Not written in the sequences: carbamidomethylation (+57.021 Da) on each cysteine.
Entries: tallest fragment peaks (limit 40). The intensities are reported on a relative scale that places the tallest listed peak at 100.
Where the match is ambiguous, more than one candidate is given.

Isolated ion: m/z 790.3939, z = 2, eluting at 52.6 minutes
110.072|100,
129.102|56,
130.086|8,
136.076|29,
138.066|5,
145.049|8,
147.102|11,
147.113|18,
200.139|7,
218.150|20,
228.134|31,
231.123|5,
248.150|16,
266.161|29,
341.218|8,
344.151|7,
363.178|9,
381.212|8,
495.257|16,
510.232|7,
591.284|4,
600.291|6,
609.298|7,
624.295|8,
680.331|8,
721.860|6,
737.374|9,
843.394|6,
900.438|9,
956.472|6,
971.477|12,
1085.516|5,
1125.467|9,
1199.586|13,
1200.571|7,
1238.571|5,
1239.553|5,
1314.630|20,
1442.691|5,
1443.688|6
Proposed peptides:
1. HKDEVAYLENYAK, probability 0.99
Bond coverage: 11 of 12
Protein's organism: Chlamydomonas reinhardtii
Observed mass: 1578.773 Da
Identified fragments:
110.072	immonium H
129.102	y1-H2O
130.086	y1-NH3
136.076	immonium Y
147.113	y1
200.139	y2-H2O
218.150	y2
248.150	b2-H2O
266.161	b2
363.178	b3-H2O
381.212	y3
495.257	y4
510.232	b4
591.284	b5-H2O
600.291	b10^2
609.298	b5
624.295	y5
680.331	b6
721.860	y12^2
737.374	y6
843.394	b7
900.438	y7
956.472	b8
971.477	y8
1085.516	b9
1199.586	b10
1314.630	y11
1442.691	y12
1443.688	y12 13C

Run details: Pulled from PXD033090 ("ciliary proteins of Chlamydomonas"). The material is from Chlamydomonas reinhardtii. The study asks how different transition zone proteins control the protein composition of cilia in Chlamydomonas reinhardtii. Cilia were isolated from wild type and three transition zone mutants (tctn1, cep290, nphp4) and profiled by label-free proteomics. Sample conditions: strain: 21gr (CC-1690, mt+); genotype: wild type; material: cilia. Protease used: trypsin. The measurements used Q Exactive HF as the mass spectrometer and HCD for fragmentation.